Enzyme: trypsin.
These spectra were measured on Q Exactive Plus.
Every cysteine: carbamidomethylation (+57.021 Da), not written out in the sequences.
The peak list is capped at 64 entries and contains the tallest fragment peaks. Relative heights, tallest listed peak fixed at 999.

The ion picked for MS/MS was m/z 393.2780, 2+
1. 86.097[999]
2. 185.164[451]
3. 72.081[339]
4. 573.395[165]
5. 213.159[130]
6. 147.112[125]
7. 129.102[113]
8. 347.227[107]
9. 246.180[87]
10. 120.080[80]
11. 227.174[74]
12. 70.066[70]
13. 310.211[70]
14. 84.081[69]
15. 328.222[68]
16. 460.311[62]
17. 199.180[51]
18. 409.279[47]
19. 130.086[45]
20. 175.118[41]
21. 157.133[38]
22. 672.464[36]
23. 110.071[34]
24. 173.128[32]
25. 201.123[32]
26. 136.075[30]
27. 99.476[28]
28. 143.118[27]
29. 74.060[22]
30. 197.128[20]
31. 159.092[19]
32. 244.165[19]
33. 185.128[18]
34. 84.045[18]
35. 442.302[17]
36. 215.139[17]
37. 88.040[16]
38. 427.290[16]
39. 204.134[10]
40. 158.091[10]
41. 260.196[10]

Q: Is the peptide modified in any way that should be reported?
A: No, nothing to report.

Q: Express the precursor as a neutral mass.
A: It comes to 784.541 Da, via (m/z − 1.00728) × 2.

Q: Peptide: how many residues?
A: Peptide length = 7 residues.

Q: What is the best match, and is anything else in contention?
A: LVLLTVK
Assignment confidence: very high

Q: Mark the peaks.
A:
72.08: imm V
74.06: imm T
84.08: imm K-NH3
86.10: imm L/I
129.10: y1-H2O
130.09: y1-NH3
147.11: y1
173.13: internal-TV-CO
185.16: a2
197.13: internal-LT-H2O
199.18: internal-LL-CO
201.12: internal-TV
213.16: b2
215.14: internal-LT
227.17: internal-LL
246.18: y2
328.22: y6-NH3 2+
347.23: y3
427.29: internal-VLLT
442.30: y4-H2O
460.31: y4
573.40: y5
672.46: y6

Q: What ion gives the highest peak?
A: It is imm L/I at m/z 86.097: the immonium ion of leucine or isoleucine.